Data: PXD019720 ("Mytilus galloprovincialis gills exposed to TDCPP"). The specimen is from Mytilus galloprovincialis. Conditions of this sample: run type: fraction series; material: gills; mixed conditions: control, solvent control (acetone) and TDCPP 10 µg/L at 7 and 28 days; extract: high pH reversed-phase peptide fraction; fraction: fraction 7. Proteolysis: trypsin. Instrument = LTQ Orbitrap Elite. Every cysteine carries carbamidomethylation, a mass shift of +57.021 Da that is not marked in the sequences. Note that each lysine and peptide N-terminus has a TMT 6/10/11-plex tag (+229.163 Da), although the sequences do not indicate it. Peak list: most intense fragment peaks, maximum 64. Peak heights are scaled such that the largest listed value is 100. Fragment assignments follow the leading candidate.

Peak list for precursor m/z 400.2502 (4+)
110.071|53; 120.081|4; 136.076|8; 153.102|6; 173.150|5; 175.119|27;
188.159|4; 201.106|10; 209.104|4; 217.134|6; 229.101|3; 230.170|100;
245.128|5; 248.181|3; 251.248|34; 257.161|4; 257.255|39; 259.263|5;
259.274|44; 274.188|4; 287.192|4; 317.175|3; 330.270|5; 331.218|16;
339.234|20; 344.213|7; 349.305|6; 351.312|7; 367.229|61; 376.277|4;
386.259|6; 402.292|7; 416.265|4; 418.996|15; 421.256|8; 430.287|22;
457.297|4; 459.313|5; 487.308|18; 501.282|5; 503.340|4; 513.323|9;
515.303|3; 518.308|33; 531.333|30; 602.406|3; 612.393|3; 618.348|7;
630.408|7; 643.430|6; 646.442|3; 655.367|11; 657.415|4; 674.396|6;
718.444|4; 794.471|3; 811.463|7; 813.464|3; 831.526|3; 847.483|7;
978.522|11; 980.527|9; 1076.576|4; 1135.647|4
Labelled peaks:
175.12: y1
831.53: y5
416.27: y5^2
331.22: b1
430.29: b2
531.33: b3
630.41: b4
513.32: b3-H2O
612.39: b4-H2O
402.29: a2
503.34: a3
602.41: a4
421.26: internal-VHAL
657.42: internal-ALKD
110.07: immonium H
230.17: intact tag
Hits:
  TVTVHALKDR 99%
PTMs: only the fixed ones
Precursor mass error: -0.0 ppm
Bond coverage: 6 of 9
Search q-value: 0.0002
Order not shown by the fragments: A6-D9